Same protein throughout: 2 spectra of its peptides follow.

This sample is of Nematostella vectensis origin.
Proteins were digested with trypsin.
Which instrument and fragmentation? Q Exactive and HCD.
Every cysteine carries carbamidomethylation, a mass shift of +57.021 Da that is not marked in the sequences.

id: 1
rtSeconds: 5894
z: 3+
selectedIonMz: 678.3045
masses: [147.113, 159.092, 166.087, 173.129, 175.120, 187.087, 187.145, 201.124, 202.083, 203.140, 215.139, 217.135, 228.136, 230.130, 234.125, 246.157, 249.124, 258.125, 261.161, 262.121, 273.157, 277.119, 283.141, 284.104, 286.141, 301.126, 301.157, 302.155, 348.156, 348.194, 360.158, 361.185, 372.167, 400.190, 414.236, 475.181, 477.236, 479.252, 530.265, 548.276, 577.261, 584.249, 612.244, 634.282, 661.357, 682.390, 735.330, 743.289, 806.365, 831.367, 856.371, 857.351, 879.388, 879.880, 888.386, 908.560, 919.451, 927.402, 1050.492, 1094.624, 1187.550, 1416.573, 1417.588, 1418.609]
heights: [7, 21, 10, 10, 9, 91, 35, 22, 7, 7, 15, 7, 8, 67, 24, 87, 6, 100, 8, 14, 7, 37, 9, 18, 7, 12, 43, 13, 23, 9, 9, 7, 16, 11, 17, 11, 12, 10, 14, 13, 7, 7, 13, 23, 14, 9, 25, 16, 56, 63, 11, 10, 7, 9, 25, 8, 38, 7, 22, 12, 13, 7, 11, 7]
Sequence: AWNPFDDHMIATGSEDAR - 99%
Ions assigned: 175.120: y1 +R, 246.157: y2 +A, 361.185: y3 +D, 577.261: y5 +SE, 634.282: y6 +G, 735.330: y7 +T, 806.365: y8 +A, 919.451: y9 +I, 1050.492: y10 +M, 1187.550: y11 +H, 831.367: y15++, 888.386: y16++ +N, 258.125: b2 +AW, 372.167: b3 +N, 879.388: y16-H2O++, 879.880: y16-NH3++, 230.130: a2, 360.158: internal-PFD, 475.181: internal-PFDD, 612.244: internal-PFDDH, 743.289: internal-PFDDHM, 159.092: imm(W)

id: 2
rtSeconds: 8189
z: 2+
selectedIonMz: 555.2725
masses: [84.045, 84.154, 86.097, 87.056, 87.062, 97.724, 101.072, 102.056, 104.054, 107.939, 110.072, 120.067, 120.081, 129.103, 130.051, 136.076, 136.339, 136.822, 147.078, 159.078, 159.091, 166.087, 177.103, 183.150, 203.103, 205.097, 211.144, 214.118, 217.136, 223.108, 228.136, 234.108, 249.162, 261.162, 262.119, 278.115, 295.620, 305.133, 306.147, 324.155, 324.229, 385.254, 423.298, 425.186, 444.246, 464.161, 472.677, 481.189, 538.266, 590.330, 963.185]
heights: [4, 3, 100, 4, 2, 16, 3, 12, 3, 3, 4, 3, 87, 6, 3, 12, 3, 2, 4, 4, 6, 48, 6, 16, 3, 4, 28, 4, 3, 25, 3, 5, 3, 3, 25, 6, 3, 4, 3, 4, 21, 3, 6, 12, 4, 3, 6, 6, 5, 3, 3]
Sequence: FNYIFTTGF - 99%
Ions assigned: 166.087: y1 +F, 223.108: y2 +G, 324.155: y3 +T, 262.119: b2 +FN, 425.186: b3 +Y, 538.266: b4 +I, 205.097: y2-H2O, 306.147: y3-H2O, 159.078: internal-TG, 203.103: internal-TT, 261.162: internal-IF, 278.115: internal-NY, 86.097: imm(L/I), 87.056: imm(N), 120.081: imm(F), 136.076: imm(Y)

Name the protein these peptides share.
Coronin (NEMVEDRAFT_v1g12130, A7SAI2).

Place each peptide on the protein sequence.
AWNPFDDHMIATGSEDAR (86-103), FNYIFTTGF (227-235).

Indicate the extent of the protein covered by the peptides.
Coverage = 27/394 residues = 7%.